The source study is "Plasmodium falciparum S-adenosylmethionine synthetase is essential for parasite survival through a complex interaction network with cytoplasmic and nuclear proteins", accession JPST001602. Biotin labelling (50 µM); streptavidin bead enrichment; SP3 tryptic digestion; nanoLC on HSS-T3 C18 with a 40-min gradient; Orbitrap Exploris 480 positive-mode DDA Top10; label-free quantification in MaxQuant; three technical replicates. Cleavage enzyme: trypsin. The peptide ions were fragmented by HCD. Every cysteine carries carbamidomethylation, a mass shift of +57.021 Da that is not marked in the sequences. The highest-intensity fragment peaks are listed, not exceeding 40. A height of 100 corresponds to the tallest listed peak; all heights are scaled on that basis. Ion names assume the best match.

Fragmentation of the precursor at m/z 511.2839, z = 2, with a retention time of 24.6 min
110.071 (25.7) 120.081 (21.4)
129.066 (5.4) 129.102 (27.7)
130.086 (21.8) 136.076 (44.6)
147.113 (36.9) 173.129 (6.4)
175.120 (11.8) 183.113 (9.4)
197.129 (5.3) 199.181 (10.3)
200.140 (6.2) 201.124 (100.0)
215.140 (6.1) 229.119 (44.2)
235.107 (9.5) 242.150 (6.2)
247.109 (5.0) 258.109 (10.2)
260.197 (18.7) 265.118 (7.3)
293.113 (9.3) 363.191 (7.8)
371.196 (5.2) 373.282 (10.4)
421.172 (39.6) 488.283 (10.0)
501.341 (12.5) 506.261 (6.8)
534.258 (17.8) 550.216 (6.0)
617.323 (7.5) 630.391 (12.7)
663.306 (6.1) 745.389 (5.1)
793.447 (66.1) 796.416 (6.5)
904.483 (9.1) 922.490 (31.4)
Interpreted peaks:
mz,ion
201.124,a2
793.447,y6
136.076,imm(Y)
229.119,b2
421.172,internal YEQ
147.113,y1
922.490,y7
129.102,y1-H2O
130.086,y1-NH3
260.197,y2
534.258,internal YEQI
501.341,y4
373.282,y3
258.109,internal EQ
293.113,internal EY
904.483,y7-H2O
265.118,internal EY-CO
242.150,internal QI
550.216,internal EYEQ
371.196,internal EQI
Suggested sequence: VEYEQIIK
Posterior probability: 0.99
PTMs: none
Molecular formula: C47H76N10O15
Monoisotopic mass: 1020.5492 Da
Precursor mass error: +4.0 ppm
Matched intensity: 74%
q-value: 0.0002